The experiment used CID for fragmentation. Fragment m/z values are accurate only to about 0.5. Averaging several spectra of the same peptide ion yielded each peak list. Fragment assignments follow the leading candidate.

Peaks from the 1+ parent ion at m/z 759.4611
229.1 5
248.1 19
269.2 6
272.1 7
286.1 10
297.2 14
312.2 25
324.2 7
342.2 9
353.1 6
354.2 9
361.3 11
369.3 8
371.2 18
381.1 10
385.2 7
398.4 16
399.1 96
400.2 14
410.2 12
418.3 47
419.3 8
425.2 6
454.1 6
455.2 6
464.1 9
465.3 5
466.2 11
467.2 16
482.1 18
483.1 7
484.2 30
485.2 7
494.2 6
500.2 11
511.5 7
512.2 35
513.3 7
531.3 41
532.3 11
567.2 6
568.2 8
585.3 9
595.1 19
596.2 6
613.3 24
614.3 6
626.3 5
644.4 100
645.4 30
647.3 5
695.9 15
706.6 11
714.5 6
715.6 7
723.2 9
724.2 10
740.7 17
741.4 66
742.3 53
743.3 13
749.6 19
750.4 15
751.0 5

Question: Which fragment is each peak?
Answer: y2 +TK 248.1 | y4 +GI 418.3 | y5 +L 531.3 | y6 +L 644.4 | b3 +DLL 342.2 | b4 +G 399.1 | b5 +I 512.2 | b6 +T 613.3 | b4-18 381.1 | b5-18 494.2 | a4 371.2 | a6 585.3 | precursor-18 741.4 | y4 M+1 419.3 | b5 M+1 513.3 | y5 M+1 532.3 | b6 M+1 614.3 | y6 M+1 645.4

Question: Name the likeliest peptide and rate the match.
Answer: DLLGITK (99%)

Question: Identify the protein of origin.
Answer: DNA-directed RNA polymerase subunit beta' (rpoC, P0A8T7), residues 1305 to 1311.

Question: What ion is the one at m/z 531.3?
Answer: m/z 531.3 is y5: the last 5 residues (LGITK), charge 1+.

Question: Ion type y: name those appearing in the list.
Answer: y2, y4, y5 and y6.

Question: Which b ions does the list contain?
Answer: b3, b4, b5 and b6.